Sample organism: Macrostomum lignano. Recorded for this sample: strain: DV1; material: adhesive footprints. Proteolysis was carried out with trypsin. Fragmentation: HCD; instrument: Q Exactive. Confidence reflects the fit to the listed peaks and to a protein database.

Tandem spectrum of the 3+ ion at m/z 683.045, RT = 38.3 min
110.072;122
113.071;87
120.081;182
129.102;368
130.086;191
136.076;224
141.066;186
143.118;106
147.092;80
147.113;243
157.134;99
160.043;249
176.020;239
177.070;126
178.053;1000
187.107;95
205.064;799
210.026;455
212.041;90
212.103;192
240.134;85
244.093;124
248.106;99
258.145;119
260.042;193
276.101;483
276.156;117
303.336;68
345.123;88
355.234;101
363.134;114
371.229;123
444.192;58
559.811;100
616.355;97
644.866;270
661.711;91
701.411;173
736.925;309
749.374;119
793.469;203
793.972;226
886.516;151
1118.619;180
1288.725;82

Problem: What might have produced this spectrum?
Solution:
  M[+15.9949]GASVLALGIGTGISRSALEK - 0.99

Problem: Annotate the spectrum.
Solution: 205.064 b2; 276.101 b3; 129.102 y1-H2O; 736.925 y15++; 644.866 y13++; 147.113 y1; 793.972 y16++ isotope; 793.469 y16++; 212.103 b3-CH4SO; 130.086 y1-NH3; 141.066 b2-CH4SO; 1118.619 y11; 701.411 y14++; 886.516 y18++; 177.070 a2; 371.229 y3-H2O; 258.145 y2-H2O; 276.156 y2; 363.134 b4; 355.234 int(LALG); 559.811 y11++; 248.106 a3; 616.355 y12++; 187.107 int(SV); 661.711 precursor-CH4SO+++; 345.123 b4-H2O; 1288.725 y13; 444.192 b5-H2O